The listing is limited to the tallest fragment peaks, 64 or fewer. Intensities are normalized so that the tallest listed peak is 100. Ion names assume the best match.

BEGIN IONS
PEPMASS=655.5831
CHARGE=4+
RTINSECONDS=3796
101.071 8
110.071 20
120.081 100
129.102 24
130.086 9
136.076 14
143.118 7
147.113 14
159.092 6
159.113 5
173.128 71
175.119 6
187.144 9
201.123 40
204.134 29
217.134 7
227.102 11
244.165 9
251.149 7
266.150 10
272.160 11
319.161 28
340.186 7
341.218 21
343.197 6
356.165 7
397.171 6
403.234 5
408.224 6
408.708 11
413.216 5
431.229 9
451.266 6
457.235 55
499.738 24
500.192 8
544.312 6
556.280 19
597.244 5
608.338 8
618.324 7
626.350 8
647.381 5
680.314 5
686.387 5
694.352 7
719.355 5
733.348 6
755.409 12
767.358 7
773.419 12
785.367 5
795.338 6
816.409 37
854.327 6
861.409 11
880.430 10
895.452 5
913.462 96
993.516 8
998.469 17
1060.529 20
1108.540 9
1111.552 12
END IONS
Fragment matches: 147.113 y1, 244.165 y2, 341.218 y3, 500.192 b4, 597.244 b5, 854.327 b7, 129.102 y1-H2O, 130.086 y1-NH3, 110.071 imm H, 120.081 imm F
Possible identities:
#1 THTC(+57.02)PPC(+57.02)PAPELLGGPSVFLFPPK (high, 90%)
PTMs: carbamidomethylation on C4 and carbamidomethylation on C7; Theoretical neutral mass: 2618.3025 Da; Bonds covered: 6 of 23; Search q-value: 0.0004; Measured neutral mass: 2618.303 Da; Residues whose order the peaks leave open: T1-C4, P6-C7, P8-F21

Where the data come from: The study covers Homo sapiens and Mycobacterium tuberculosis H37Rv. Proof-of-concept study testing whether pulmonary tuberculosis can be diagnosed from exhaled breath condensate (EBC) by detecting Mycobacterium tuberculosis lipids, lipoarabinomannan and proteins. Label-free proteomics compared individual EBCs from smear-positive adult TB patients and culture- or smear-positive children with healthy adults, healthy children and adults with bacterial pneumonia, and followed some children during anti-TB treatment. The sample: material: exhaled breath condensate; extract: total protein, trypsin digest. The digesting enzyme was trypsin. Data were collected on Q Exactive HF-X.